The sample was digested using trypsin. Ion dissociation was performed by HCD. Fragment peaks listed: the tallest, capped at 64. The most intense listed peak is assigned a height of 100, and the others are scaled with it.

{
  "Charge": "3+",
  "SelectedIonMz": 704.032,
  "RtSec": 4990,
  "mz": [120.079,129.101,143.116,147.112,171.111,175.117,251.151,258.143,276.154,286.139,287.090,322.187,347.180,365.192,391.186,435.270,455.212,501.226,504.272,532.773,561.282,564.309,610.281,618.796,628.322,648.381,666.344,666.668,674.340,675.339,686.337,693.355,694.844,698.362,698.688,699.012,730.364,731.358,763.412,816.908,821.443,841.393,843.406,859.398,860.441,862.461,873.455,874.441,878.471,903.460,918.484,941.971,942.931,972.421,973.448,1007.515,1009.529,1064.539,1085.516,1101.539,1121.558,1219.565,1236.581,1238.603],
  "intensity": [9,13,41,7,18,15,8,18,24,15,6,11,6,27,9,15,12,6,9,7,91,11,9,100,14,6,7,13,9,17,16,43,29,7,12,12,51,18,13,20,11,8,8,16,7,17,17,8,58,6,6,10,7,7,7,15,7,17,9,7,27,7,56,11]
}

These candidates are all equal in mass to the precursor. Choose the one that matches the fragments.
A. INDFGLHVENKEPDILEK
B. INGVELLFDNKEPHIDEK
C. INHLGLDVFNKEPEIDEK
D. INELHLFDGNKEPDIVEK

C. The matched b and y ions number 3 for A, 7 for B, 17 for C and 3 for D.

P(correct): 99%
Fragment ions:
  147.11 y1+ +K
  276.15 y2+ +E
  391.19 y3+ +D
  504.27 y4+ +I
  730.36 y6+ +PE
  859.40 y7+ +E
  1101.54 y9+ +NK
  674.34 y11++ +VF
  816.91 y14++ +GLD
  873.46 y15++ +L
  941.97 y16++ +H
  628.32 y16+++
  365.19 b3+ +INH
  648.38 b6+ +LGL
  763.41 b7+ +D
  862.46 b8+ +V
  1009.53 b9+ +F
  860.44 b15++
  129.10 y1-H2O+
  258.14 y2-H2O+
  841.39 y7-H2O+
  347.18 b3-H2O+
  698.36 precursor-NH3+++
  286.14 internal GLD
  455.21 internal PEID
  120.08 F immonium